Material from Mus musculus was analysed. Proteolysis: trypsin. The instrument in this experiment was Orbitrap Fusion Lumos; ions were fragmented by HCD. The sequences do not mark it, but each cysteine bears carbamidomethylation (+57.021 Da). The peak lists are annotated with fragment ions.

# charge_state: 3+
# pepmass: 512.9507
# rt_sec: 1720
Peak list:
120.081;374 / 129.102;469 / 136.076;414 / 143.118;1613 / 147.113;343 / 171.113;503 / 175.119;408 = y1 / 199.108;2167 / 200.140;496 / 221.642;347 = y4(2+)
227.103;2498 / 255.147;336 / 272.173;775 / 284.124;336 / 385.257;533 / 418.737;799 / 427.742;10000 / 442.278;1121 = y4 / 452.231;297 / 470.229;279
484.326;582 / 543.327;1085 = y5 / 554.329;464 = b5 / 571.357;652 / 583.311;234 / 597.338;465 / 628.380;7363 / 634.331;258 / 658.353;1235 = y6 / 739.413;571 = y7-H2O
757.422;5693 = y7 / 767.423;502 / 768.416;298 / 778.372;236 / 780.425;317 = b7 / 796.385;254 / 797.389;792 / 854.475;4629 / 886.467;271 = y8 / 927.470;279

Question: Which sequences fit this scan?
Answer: PKVTQPEVDTPLGR
Probability: 99%
Competing matches: none